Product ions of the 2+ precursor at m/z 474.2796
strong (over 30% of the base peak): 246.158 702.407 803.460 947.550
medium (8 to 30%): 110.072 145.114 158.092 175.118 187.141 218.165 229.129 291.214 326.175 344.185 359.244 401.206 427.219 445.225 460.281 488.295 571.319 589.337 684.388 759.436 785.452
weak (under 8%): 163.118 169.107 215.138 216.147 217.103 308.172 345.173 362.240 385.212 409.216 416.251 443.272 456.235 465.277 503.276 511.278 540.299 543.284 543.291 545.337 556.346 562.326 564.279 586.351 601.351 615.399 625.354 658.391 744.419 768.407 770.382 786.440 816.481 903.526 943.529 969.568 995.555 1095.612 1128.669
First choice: (itraq4)-TLETIAR, probability 0.99
Modifications: an iTRAQ 4-plex tag on the N-terminus | Molecular formula: C38[13C]3H74N11[15N]O13 | Intensity explained: 34% | Bond coverage: 6 of 6 | Residues the ladder does not order: none
Fragment assignments: {"y(1)-NH3": 158.092, "y(1)": 175.118, "a(1)": 218.165, "y(2)-NH3": 229.129, "b(1)": 246.158, "b(2)": 359.244, "y(4)": 460.281, "precursor-H2O++": 465.277, "b(4)-H2O": 571.319, "b(4)": 589.337, "b(5)": 702.407}

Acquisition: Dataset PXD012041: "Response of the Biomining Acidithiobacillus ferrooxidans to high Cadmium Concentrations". The sample was obtained from Acidithiobacillus ferrooxidans ATCC 53993. Sample conditions: strain: ATCC 53993; material: cells; itraq mix: control (114), adapted to 100 mM CdSO4 (115), 60 min shock in 75 mM CdSO4 (116). Peptides were produced with trypsin as the protease. Instrument: TripleTOF 5600.